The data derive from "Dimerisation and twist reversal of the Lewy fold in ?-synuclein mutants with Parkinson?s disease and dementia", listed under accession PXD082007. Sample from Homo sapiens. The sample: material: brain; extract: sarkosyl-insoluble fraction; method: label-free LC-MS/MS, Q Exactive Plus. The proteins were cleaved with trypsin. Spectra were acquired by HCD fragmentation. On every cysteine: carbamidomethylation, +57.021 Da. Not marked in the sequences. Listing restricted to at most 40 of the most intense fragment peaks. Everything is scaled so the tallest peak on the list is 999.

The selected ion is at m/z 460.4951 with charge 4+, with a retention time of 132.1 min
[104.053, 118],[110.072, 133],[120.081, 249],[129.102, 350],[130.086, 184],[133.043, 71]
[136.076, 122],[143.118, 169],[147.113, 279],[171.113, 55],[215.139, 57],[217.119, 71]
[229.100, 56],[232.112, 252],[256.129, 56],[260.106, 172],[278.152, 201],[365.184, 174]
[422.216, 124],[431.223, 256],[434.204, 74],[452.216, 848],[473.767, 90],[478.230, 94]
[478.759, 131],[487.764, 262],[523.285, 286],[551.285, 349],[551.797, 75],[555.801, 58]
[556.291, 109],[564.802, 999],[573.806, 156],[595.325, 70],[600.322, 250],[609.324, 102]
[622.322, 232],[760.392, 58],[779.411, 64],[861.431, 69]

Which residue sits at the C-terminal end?
Lysine (K).

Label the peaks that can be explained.
y1 +K: 147.113
y2 +M: 278.152
y3 +S: 365.184
y4 +S: 452.216
y5 +V: 551.285
y6 +A: 622.322
b2 +CV: 260.106
b6: 760.392
b7 +T: 861.431
b7++: 431.223
b8++ +L: 487.764
b9++ +A: 523.285
b10++ +T: 573.806
b11++ +A: 609.324
y1-H2O: 129.102
y1-NH3: 130.086
y4-H2O: 434.204
b7-H2O++: 422.216
b8-H2O++: 478.759
b10-H2O++: 564.802
b11-H2O++: 600.322
a1: 133.043
a2: 232.112
int(AV-CO): 143.118
int(AV): 171.113
int(TL): 215.139
immonium M: 104.053
immonium H: 110.072

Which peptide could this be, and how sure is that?
CVIHIHTLATAAVSSMK
ID confidence: firm

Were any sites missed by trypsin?
Missed sites: 0.